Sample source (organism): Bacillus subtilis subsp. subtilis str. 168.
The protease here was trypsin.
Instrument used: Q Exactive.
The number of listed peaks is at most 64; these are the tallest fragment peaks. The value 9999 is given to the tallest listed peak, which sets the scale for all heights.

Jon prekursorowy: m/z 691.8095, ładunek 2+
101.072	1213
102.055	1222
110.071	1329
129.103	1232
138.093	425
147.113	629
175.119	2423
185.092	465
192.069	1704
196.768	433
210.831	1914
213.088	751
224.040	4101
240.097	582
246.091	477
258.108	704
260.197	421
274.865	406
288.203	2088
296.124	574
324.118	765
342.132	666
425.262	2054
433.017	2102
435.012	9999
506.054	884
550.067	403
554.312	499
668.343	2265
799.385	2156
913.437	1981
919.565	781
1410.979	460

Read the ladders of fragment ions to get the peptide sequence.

Precursor at m/z 691.8095 and 2+, hence neutral mass 1381.604 Da.

y ions in order from the C-terminus, measured from water plus a proton (19.018):
y1 175.119: +156.101 = R
y2 288.203: +113.084 = L/I
y3 425.262: +137.059 = H
y4 554.312: +129.050 = E
y5 668.343: +114.031 = N
y6 799.385: +131.042 = M
y7 913.437: +114.052 = N
Delta (MH+ - last y): 469.17 = a gap, left open

b series from the N-terminal end, starting value H+ (1.007):
b2 213.088: +212.081 = tentatively D + P, order unknown
b3 342.132: +129.044 = E

Given the precursor mass, the b ion at 342.132 and the y ion at 913.437 break bonds that are 128.05 apart: Q

From these steps alone: [gap 212.081]EQNMNEHLR. Mass does not tell L from I, so L stands for either.

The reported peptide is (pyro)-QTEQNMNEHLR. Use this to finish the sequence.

212.081 = (pyro)-QT (calculated 212.080)
Total: 1381.604 Da calculated, 1381.604 Da from the precursor.

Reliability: 99%
Ions assigned: 175.12 is y1, 288.20 is y2, 425.26 is y3, 554.31 is y4, 668.34 is y5, 799.39 is y6, 913.44 is y7, 213.09 is b2, 342.13 is b3, 324.12 is b3-H2O, 185.09 is a2, 101.07 is imm(Q), 102.06 is imm(E), 110.07 is imm(H)